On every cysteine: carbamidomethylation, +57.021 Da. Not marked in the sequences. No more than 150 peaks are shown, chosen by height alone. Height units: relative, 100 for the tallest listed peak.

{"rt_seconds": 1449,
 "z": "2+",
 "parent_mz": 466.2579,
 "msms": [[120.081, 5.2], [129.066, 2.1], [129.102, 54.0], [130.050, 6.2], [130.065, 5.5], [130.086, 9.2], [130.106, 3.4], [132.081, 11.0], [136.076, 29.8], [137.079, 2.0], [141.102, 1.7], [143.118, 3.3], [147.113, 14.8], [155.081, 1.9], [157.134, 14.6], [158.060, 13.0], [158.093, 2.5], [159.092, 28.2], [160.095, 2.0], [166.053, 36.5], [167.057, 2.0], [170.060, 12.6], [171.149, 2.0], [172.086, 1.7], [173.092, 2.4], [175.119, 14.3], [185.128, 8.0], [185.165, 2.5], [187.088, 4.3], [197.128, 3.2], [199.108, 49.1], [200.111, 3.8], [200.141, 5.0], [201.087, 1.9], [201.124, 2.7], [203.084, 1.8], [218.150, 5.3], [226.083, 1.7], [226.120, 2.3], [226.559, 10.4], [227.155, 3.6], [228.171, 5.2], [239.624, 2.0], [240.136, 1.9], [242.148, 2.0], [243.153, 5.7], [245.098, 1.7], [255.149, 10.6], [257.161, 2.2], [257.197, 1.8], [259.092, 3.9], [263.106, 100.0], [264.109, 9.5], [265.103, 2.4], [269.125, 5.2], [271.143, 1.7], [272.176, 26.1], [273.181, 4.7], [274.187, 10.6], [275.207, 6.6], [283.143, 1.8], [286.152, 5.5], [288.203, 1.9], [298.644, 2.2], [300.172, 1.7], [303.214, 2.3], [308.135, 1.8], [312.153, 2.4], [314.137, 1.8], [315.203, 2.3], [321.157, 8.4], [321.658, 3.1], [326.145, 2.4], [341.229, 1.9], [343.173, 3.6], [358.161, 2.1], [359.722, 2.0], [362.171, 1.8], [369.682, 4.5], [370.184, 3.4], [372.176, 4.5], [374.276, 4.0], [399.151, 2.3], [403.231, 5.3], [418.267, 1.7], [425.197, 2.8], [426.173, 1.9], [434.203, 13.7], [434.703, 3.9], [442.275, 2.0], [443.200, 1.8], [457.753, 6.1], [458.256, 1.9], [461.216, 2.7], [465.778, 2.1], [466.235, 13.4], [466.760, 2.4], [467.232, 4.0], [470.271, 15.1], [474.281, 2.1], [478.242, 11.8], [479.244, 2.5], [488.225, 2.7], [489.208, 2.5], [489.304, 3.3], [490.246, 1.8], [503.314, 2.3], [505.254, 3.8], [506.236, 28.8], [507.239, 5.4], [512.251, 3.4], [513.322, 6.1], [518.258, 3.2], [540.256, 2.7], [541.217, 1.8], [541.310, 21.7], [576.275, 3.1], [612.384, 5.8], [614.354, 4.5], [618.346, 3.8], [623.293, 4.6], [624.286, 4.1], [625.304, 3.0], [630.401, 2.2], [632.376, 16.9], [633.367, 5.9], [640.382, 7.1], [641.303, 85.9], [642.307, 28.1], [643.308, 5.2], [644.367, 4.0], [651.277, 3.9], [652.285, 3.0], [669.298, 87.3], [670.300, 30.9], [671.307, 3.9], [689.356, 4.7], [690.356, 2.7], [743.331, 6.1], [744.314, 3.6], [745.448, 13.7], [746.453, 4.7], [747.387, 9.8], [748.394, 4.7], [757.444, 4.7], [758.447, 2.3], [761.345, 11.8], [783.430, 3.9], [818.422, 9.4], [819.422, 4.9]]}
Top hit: LAEEASIAK
Confidence in the match: 90%
PTMs: none
Elemental formula: C40H70N10O15
Error: -1.0 ppm
Intensity explained: 12%
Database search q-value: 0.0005
Residues whose order the peaks leave open: S6-I7
Matched peaks: 147.11: y1 +K; 218.15: y2 +A; 418.27: y4 +SI; 489.30: y5 +A; 618.35: y6 +E; 747.39: y7 +E; 818.42: y8 +A; 185.13: b2 +LA; 129.10: y1-H2O; 130.09: y1-NH3; 200.14: y2-H2O; 201.12: y2-NH3; 157.13: a2; 748.39: y7 iso1; 819.42: y8 iso1
Probable co-eluting peptide: ERGYYPM[Oxidation], 2+, precursor 466.20. Ions: 166.05: y1; 263.11: y2; 286.15: b2; 343.17: b3; 426.17: y3; 506.24: b4; 669.30: b5

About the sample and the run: Sample from Fervidobacterium pennivorans DSM 9078. Conditions of this sample: strain: DSM 9078; genome: CP003260. Proteolysis: trypsin. Mass spectrometer: Orbitrap Exploris 480.